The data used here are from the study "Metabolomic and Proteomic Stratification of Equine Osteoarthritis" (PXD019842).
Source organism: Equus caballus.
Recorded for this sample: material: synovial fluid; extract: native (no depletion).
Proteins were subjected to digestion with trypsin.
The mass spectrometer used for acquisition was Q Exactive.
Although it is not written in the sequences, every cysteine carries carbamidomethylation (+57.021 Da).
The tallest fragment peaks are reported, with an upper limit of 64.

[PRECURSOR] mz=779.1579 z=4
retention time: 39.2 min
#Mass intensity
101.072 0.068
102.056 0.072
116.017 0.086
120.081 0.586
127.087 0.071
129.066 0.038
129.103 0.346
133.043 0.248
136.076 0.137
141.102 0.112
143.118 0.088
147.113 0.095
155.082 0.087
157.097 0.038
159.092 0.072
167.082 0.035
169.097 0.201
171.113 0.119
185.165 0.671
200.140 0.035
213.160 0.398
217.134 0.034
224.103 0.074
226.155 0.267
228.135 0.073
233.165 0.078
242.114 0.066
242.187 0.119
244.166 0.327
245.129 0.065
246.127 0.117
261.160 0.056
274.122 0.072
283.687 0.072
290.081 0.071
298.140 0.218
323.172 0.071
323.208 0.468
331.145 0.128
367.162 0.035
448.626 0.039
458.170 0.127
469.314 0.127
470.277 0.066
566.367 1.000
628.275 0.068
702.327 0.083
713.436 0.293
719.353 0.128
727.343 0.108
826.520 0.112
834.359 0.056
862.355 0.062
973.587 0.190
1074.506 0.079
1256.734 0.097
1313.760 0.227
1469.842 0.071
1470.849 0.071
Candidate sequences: {"IVIKECNGCPAECLGVGPSVFIFPPKPK": "good"}
PTMs: only the fixed ones | Molecular formula: C141H225N35O38S3 | Mass error: +3.6 ppm | Bond coverage: 12 of 27 | Protein's organism: Equus caballus | Precursor neutral mass: 3112.602 Da | Residues the ladder does not order: I1-V2, I3-C9, P10-L14, G15-V16, P18-V20, P25-K26
Labelled peaks: 102.056 = immonium E; 120.081 = immonium F; 127.087 = int(GP-CO); 129.103 = y1-H2O; 133.043 = immonium C(cam); 141.102 = int(PA-CO); 143.118 = int(LG-CO); 147.113 = y1; 155.082 = int(GP); 157.097 = int(GV); 169.097 = int(PA); 171.113 = int(LG); 185.165 = a2; 213.160 = b2; 217.134 = int(FP-CO); 224.103 = int(GPS-H2O); 226.155 = y2-H2O; 233.165 = int(FI-CO); 242.114 = int(GPS); 242.187 = int(IK); 244.166 = y2; 245.129 = int(FP); 246.127 = int(CL-CO); 261.160 = int(FI); 274.122 = int(CL); 283.687 = y5++; 290.081 = int(EC); 298.140 = int(PAE); 323.208 = int(PPK); 331.145 = int(CLG); 458.170 = int(CPAE); 469.314 = y4; 470.277 = int(FPPK); 566.367 = y5; 628.275 = int(PAECLG); 713.436 = y6; 826.520 = y7; 973.587 = y8; 1074.506 = b9; 1256.734 = y11; 1313.760 = y12; 1469.842 = y14; 1470.849 = y14 M+1